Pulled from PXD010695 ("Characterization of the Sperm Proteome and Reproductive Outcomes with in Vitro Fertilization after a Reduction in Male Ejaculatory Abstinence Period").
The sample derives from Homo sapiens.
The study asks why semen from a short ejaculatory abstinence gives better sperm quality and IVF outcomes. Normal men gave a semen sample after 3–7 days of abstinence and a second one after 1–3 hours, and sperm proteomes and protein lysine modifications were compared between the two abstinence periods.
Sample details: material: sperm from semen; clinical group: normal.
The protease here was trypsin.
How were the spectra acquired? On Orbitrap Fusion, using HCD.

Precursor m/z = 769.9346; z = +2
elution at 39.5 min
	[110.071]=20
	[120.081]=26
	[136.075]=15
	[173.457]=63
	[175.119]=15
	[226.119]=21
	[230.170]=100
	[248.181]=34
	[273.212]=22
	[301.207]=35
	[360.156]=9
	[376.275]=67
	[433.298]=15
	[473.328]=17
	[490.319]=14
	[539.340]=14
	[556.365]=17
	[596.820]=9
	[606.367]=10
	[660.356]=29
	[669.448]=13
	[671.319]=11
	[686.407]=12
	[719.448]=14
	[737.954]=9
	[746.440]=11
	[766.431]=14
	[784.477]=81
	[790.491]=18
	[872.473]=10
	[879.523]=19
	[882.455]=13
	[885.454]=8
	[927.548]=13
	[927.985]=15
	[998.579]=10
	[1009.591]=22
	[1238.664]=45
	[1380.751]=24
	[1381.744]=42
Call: (tmt)-APFDLFENK(tmt)
Conf.: 0.99
Formula: C67[13C]8H113N13[15N]2O19
Precursor error: +0.0 ppm
Intensity explained: 40%
Order not shown by the fragments: P2-D4, F6-E7
Marked peaks: 230.17 tag ion, 376.28 y1, 1238.66 y8, 301.21 b1, 660.36 b4, 120.08 F immonium, 273.21 a1, 879.52 y5, 490.32 y2, 766.43 y4, 360.16 internal PFD